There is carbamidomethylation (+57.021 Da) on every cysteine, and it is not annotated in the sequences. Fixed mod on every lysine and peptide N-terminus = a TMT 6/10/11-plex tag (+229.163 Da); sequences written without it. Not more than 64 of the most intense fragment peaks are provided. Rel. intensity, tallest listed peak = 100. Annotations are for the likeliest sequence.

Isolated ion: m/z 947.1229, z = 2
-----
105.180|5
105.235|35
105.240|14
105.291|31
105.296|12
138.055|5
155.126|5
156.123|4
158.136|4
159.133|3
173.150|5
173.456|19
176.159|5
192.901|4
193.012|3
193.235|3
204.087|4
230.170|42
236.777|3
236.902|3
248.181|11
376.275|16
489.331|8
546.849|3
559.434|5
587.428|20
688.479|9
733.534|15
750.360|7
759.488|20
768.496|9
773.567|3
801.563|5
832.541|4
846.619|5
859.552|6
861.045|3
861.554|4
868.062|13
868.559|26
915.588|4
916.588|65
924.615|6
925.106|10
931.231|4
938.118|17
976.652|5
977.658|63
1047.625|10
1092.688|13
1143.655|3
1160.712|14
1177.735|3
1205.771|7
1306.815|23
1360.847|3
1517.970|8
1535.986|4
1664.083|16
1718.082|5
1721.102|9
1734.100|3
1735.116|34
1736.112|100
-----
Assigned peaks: {"y1 +K": 376.28, "y2 +K": 733.53, "y3 +I": 846.62, "y4 +M": 977.66, "y4^2": 489.33, "y5 +D": 1092.69, "y5^2": 546.85, "y6 +L": 1205.77, "y7 +T": 1306.82, "b1 +K": 587.43, "b2 +T": 688.48, "b3 +L": 801.56, "b4 +D": 916.59, "b5 +M": 1047.63, "b6 +I": 1160.71, "b7 +K": 1517.97, "b7^2": 759.49, "a1": 559.43, "a3": 773.57, "precursor-H2O^2": 938.12, "intact tag": 230.17}
Plausible peptides:
- KTLDMIKK (0.99)
Modifications: only the fixed ones
Formula: C75[13C]16H161N15[15N]4O20S
Monoisotopic mass: 1892.2304 Da
Precursor error: +0.4 ppm
Matched intensity: 45%
Backbone bonds with an ion: 7 of 7
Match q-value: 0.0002
Observed mass: 1892.231 Da

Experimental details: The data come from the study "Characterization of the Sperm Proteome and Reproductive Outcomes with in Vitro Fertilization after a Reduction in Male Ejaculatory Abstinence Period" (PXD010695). The analysed material came from Homo sapiens. Experimental condition: material: sperm from semen; clinical group: normal. Digestion protease: trypsin. Instrument = Orbitrap Fusion; fragmentation = HCD.